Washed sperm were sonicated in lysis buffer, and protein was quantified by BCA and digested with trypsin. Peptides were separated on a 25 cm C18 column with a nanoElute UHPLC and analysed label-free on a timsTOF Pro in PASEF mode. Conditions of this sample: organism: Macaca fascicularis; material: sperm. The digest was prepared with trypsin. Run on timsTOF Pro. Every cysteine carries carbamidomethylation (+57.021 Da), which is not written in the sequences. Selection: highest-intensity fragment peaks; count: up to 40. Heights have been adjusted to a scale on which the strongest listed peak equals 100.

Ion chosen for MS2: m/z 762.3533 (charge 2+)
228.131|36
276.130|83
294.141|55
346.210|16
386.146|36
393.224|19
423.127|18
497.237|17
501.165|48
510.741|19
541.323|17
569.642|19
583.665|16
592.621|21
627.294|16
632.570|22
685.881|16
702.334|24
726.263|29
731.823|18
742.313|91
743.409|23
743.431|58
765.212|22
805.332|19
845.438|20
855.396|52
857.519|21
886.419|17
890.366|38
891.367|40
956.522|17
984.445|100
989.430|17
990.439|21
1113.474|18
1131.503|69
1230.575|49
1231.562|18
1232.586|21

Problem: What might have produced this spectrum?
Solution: AGLPCQDLEFVQF
Confidence: high, 99%

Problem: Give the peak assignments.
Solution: y2 294.141, b6 627.294, b7 742.313, b8 855.396, b9 984.445, b10 1131.503, b11 1230.575, y2-H2O 276.130, internal PCQ 386.146

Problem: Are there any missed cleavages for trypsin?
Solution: None.

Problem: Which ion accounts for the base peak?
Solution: For m/z 984.445, the assignment is b9: the first 9 residues (AGLPCQDLE), charge 1+.

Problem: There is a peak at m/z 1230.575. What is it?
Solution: m/z 1230.575 is labelled b11, which refers to the first 11 residues (AGLPCQDLEFV), charge 1+.

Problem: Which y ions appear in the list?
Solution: y2.